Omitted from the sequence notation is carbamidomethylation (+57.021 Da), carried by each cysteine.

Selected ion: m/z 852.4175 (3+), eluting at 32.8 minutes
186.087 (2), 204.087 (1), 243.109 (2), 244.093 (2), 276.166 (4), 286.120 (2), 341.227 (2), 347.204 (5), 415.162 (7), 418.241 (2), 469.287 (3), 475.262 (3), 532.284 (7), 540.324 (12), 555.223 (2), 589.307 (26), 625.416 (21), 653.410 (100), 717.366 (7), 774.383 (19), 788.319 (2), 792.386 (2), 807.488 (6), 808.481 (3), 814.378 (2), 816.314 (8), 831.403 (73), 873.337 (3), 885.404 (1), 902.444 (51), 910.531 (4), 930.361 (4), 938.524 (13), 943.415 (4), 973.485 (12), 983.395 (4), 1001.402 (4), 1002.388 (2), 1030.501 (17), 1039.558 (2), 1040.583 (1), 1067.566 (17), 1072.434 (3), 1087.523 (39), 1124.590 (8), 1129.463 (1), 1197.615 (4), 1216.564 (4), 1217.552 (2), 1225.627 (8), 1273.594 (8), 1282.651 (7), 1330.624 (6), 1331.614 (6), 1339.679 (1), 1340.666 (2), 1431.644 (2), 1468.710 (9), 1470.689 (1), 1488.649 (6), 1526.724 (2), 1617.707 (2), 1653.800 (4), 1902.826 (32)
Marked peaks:
276.17,y2 +TR
347.20,y3 +A
418.24,y4 +A
475.26,y5 +G
532.28,y6 +G
589.31,y7 +G
717.37,y8 +Q
774.38,y9 +G
831.40,y10 +G
902.44,y11 +A
973.49,y12 +A
1030.50,y13 +G
1087.52,y14 +G
1216.56,y15 +E
1273.59,y16 +G
1330.62,y17 +G
1431.64,y18 +T
1617.71,y20 +EG
1902.83,y23 +PGM
341.23,b3 +RIA
469.29,b4 +Q
540.32,b5 +A
653.41,b6 +L
807.49,b8 +PG
938.52,b9 +M
1067.57,b10 +E
1124.59,b11 +G
1225.63,b12 +T
1282.65,b13 +G
1339.68,b14 +G
1468.71,b15 +E
1653.80,b18 +GGA
814.38,y10-NH3
885.40,y11-NH3
943.42,y23-NH3 2+
625.42,a6
910.53,a9
186.09,GQ internal
243.11,GGQ internal
244.09,GGE internal
286.12,PGM internal
415.16,PGME internal
Suggested sequence: RIAQALPGMEGTGGEGGAAGGQGGGAATR
ID confidence: near certain, 99%
PTMs: none
Formula: C102H171N37O38S
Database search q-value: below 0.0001
Source protein: Uncharacterized protein (SMACR_07167, A0A8S8ZQL1)
Residues: 170-198
Species: Sordaria macrospora
Observed mass: 2554.231 Da
Stretches of unproven order: R1-A3, P7-G8, T28-R29

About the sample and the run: The biological material was derived from Sordaria macrospora. The sample: strain: R19027 (wild type); genotype: wild type; genome: PRJNA391581; material: mycelium; time: 7 days; medium: BMM liquid medium; method: trypsin digestion, pH 8. Cleaved with trypsin.